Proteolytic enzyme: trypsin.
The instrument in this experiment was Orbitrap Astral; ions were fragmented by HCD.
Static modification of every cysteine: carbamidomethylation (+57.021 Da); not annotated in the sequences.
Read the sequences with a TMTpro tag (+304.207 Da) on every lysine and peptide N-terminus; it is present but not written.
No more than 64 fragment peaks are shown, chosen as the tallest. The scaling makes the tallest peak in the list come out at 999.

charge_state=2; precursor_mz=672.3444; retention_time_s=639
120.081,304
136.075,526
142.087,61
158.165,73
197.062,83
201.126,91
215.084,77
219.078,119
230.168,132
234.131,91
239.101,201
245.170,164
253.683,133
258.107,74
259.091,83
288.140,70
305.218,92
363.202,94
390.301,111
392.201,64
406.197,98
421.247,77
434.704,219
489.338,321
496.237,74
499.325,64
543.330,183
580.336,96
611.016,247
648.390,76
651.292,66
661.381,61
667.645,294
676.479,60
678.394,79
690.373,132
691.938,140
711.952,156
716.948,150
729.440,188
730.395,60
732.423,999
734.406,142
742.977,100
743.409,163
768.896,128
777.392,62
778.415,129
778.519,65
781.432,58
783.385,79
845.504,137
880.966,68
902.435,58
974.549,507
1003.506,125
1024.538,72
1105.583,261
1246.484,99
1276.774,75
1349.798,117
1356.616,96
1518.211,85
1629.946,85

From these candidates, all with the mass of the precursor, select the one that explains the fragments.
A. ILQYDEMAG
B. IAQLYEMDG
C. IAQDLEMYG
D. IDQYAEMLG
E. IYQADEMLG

The peptide is IAQDLEMYG (C). Matched fragment ions of the b and y series: 0 for A, 1 for B, 6 for C, 2 for D and 1 for E.

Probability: 0.98
Peak identities: y2 at 239.101, b2 at 489.338, b4 at 732.423, b5 at 845.504, b6 at 974.549, b7 at 1105.583, a1 at 390.301, imm(Y) at 136.075